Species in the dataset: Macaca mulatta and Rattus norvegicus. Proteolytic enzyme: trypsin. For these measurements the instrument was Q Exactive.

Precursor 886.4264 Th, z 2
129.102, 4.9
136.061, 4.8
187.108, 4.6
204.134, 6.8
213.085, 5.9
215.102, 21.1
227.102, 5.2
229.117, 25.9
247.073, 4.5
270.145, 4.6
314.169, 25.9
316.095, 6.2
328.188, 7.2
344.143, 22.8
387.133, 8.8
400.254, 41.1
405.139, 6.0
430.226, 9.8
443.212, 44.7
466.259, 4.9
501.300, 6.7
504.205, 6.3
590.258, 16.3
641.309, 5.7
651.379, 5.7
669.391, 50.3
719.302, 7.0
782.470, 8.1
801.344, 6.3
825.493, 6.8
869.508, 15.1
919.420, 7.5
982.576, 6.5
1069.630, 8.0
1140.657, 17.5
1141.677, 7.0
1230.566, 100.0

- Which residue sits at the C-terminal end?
  Lysine, K.

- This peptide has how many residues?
  Residues: 16.

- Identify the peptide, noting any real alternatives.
    VDVEVPDVSLEC(cam)PEGK (99%)

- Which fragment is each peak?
  m/z 129.102: y1-H2O
m/z 187.108: a2
m/z 204.134: y2
m/z 213.085: internal-PD
m/z 215.102: b2
m/z 227.102: internal-PE
m/z 229.117: internal-VE
m/z 314.169: b3
m/z 328.188: internal-VEV
m/z 344.143: internal-DVE
m/z 387.133: internal-EC(cam)P
m/z 430.226: y4
m/z 443.212: b4
m/z 590.258: y5
m/z 641.309: internal-PDVSLE
m/z 719.302: y6
m/z 919.420: y8
m/z 1230.566: y11